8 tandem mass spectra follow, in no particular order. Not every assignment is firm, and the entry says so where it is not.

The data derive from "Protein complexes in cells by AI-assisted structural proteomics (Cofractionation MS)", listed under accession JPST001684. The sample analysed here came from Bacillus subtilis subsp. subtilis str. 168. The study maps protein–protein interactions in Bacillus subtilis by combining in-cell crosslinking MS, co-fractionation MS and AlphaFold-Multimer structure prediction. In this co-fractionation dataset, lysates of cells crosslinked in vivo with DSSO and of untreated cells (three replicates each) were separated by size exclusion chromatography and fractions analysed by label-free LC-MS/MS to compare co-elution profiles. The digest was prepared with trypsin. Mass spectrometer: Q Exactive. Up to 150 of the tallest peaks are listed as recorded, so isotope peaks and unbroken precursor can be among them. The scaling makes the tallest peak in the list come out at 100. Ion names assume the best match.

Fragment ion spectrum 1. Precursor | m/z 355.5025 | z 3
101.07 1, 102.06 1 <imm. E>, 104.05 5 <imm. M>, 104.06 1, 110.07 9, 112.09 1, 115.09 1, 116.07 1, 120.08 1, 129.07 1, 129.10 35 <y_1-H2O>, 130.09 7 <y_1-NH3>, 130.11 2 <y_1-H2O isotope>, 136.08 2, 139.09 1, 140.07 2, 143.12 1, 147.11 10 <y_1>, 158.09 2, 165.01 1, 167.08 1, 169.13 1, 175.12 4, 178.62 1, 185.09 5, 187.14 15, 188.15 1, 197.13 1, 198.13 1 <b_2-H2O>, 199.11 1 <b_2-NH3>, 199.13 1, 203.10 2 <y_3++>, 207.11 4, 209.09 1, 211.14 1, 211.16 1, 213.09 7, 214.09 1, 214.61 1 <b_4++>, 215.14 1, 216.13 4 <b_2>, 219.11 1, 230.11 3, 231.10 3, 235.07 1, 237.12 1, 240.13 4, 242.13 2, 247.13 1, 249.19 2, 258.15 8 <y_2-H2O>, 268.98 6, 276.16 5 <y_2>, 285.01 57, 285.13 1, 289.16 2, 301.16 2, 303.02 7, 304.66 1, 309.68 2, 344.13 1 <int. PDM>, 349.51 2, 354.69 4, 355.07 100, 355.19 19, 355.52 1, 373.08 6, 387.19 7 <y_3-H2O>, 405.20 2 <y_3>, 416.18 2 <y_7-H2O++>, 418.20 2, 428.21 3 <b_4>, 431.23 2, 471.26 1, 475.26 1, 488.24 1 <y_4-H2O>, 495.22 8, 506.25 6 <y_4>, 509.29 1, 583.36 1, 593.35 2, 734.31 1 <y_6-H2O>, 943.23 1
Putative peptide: SKPDMTEEK
Confidence: 99%
Mods: none
Elemental formula: C43H73N11O18S
Calculated mass: 1063.4856 Da
Mass error: +0.1 ppm
From protein: Putative NAD(P)H nitroreductase YfhC (yfhC, O31571)
Protein positions: 80-88
Taxon: Bacillus subtilis

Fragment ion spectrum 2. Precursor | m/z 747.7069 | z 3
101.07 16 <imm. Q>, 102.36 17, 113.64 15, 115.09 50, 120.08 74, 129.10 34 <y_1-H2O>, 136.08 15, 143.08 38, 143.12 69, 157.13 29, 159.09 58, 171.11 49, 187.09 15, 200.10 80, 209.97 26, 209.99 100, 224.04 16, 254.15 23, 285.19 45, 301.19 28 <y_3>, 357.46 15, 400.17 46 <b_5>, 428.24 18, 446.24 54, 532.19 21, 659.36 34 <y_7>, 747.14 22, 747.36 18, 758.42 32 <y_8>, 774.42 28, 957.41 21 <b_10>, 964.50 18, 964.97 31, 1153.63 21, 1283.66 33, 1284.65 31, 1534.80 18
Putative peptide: GGPGMPEM[+15.9949]LAPTSQIVGMGLGPK
Confidence: 55%

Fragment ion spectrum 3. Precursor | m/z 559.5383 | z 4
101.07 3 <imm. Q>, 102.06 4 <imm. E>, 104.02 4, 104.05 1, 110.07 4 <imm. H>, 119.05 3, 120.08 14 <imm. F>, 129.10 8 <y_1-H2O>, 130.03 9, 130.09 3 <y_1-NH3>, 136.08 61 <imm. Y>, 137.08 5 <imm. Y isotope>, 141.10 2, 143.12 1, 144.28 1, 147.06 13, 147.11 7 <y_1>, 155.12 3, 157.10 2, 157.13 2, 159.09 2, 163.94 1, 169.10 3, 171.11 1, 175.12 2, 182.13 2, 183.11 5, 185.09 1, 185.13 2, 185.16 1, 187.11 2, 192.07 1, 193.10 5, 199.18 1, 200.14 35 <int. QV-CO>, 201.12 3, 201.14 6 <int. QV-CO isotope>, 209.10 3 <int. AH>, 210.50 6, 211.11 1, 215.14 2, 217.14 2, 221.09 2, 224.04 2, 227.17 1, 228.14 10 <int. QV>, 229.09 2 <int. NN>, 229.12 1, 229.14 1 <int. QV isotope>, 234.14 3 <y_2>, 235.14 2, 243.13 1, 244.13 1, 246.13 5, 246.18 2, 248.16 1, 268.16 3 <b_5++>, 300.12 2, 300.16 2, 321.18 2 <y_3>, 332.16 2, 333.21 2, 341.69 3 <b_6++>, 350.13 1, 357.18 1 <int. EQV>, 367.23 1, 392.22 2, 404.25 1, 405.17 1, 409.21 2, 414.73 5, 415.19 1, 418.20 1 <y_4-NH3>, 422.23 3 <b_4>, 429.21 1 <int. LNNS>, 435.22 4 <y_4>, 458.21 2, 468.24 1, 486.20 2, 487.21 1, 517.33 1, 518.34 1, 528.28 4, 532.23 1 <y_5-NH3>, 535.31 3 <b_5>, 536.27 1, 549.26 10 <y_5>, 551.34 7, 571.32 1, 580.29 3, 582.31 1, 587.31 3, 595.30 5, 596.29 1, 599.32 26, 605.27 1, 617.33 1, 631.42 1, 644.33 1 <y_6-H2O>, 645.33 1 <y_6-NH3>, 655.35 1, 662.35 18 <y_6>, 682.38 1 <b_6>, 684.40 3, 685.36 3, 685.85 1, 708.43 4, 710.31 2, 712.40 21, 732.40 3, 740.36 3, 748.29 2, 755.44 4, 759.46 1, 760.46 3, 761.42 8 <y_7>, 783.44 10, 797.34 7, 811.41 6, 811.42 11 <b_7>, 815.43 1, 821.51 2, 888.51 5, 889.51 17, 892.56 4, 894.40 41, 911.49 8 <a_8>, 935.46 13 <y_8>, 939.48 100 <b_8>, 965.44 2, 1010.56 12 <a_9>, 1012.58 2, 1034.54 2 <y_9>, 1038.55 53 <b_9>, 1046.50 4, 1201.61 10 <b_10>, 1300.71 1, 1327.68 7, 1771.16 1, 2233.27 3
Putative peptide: RGAHIFEQVYVC[+71.0371]VLNNSSK
Confidence: 90%
From protein: Phosphopantetheine adenylyltransferase (coaD, O34797)
Protein positions: 24-42
Taxon: Bacillus subtilis

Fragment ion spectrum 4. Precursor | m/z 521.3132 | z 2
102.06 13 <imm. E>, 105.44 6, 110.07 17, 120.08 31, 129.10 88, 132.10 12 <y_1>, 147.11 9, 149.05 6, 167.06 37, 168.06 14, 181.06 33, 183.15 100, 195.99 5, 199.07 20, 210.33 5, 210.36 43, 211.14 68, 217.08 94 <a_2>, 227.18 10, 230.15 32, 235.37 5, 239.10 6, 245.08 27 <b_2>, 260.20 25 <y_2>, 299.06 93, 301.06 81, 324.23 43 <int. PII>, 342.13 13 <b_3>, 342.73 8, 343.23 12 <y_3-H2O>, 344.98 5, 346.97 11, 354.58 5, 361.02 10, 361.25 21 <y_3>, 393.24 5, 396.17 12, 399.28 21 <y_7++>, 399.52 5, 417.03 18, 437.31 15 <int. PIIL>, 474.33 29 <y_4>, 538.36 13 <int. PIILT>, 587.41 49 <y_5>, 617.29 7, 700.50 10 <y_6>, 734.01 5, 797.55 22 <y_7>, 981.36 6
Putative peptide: DEPIILTKL
Confidence: 99%
Mods: none
Elemental formula: C48H84N10O15
Calculated mass: 1040.6118 Da
Mass error: +0.1 ppm
From protein: Methionine aminopeptidase 2 (mapB, O34484)
Protein positions: 241-249
Taxon: Bacillus subtilis

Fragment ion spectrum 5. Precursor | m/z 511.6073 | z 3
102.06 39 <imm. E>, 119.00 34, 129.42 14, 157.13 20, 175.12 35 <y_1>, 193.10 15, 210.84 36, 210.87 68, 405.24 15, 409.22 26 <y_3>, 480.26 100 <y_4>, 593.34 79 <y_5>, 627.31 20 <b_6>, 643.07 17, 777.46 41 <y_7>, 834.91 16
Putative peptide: QGAEQIEAILASFR
Confidence: 90%
Mods: none
Elemental formula: C67H109N19O22
Calculated mass: 1531.7995 Da
Mass error: +0.4 ppm
From protein: Phosphoglucomutase (pgcA, P18159)
Protein positions: 467-480
Taxon: Bacillus subtilis

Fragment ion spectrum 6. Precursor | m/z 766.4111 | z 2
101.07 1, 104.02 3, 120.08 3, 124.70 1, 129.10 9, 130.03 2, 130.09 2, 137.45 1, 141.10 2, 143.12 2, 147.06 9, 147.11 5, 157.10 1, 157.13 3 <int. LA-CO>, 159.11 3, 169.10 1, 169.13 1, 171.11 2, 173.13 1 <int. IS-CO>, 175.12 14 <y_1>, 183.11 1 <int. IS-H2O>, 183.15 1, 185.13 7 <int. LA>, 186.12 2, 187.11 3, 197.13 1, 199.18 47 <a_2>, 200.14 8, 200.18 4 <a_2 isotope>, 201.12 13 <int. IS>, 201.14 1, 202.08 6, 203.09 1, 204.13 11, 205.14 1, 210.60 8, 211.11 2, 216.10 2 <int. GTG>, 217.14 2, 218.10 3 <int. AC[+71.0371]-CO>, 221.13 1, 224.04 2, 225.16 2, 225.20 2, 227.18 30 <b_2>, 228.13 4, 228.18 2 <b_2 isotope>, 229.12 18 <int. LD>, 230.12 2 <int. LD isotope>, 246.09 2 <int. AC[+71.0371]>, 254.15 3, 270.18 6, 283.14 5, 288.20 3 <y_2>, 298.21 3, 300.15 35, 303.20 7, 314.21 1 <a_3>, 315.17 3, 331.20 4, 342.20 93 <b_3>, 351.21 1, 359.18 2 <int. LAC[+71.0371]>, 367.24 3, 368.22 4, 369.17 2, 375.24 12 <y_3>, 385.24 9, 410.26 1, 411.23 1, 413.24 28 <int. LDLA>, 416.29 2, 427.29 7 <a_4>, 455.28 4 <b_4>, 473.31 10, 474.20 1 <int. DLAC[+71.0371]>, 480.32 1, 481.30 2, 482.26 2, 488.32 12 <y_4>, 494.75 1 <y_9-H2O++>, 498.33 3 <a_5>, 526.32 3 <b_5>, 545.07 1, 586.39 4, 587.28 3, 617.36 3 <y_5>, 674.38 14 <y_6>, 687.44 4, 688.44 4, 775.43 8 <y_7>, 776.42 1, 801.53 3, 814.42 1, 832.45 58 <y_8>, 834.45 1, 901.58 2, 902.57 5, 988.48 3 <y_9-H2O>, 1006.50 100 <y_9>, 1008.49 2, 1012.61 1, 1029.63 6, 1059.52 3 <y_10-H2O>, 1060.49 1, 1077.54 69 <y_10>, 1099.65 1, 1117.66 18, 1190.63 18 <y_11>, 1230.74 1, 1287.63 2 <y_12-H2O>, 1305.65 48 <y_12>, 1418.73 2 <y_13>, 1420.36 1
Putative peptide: ILDLAC[+71.0371]GTGEISIR
Confidence: 90%
From protein: Putative methyltransferase YqeM (yqeM, P54458)
Protein positions: 36-49
Taxon: Bacillus subtilis

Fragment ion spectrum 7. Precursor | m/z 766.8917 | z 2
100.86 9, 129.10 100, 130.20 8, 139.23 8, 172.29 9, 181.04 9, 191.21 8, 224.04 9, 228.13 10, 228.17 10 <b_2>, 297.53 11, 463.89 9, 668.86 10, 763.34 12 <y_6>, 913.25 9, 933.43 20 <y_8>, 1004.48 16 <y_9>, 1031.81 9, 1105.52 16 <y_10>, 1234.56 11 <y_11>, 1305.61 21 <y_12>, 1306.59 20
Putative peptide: VKAETAAVMAEEQR
Confidence: 90%
Mods: none
Elemental formula: C63H109N19O23S
Calculated mass: 1531.7664 Da
Mass error: +1.6 ppm
From protein: Phage shock protein A homolog (ydjF, P54617)
Protein positions: 43-56
Taxon: Bacillus subtilis

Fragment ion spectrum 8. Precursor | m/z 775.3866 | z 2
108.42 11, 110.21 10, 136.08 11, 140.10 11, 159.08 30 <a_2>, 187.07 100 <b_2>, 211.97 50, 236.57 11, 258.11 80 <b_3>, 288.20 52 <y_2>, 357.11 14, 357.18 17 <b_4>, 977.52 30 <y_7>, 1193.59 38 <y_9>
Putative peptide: DAAVSEWQLFDLR
Confidence: 90%
Mods: none
Elemental formula: C70H104N18O22
Calculated mass: 1548.7573 Da
Mass error: +0.9 ppm
From protein: Single-stranded-DNA-specific exonuclease RecJ (recJ, O32044)
Protein positions: 559-571
Taxon: Bacillus subtilis